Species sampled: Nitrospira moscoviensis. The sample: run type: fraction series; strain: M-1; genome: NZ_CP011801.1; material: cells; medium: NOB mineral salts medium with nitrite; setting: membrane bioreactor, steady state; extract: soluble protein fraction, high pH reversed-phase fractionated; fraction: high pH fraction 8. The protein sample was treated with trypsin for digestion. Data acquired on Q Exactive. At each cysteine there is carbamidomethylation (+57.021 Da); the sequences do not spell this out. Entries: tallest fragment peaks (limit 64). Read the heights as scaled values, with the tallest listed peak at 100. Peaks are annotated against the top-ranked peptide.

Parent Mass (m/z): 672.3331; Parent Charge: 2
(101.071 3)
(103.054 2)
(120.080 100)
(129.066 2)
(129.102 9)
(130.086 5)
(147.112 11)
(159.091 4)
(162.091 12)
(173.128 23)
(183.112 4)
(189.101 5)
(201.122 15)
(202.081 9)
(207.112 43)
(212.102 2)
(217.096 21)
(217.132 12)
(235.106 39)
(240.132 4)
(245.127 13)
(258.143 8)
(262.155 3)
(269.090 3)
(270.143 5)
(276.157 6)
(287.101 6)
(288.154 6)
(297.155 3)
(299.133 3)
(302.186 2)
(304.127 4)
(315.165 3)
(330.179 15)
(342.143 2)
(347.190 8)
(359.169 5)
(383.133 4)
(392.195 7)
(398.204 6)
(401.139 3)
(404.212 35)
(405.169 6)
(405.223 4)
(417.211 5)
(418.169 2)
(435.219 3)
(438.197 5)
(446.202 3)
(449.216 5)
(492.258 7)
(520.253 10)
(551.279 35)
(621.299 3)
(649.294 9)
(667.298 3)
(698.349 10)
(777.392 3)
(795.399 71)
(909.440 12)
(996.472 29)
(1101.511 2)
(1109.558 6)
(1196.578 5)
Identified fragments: 147.112: y1+ +K, 276.157: y2+ +E, 347.190: y3+ +A, 404.212: y4+ +G, 551.279: y5+ +F, 698.349: y6+ +F, 795.399: y7+ +P, 398.204: y7++, 909.440: y8+ +N, 996.472: y9+ +S, 1109.558: y10+ +I, 1196.578: y11+ +S, 235.106: b2+ +FS, 435.219: b4+ +IS, 129.102: y1-H2O+, 130.086: y1-NH3+, 258.143: y2-H2O+, 777.392: y7-H2O+, 217.096: b2-H2O+, 330.179: b3-H2O+, 417.211: b4-H2O+, 207.112: a2+, 101.071: internal GA-CO, 129.066: internal GA, 173.128: internal SI-CO, 183.112: internal SI-H2O, 201.122: internal SI, 202.081: internal SN, 212.102: internal NP, 217.132: internal PF-CO, 245.127: internal PF, 270.143: internal SIS-H2O, 288.154: internal SIS, 297.155: internal ISN-H2O, 299.133: internal SNP, 315.165: internal ISN, 359.169: internal NPF, 392.195: internal PFF, 446.202: internal SNPF, 449.216: internal PFFG, 520.253: internal PFFGA, 649.294: internal PFFGAE, 120.080: Imm-F
Peptide matches:
- FSISNPFFGAEK (confidence 99%)
Chemical formula: C64H90N14O18; Theoretical neutral mass: 1342.6558 Da; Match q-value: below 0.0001; Protein match: Pyruvate:ferredoxin oxidoreductase gamma subunit (porC, A0A0K2G9G6); Organism: Nitrospira moscoviensis; Observed mass: 1342.652 Da; Order taken from the database: none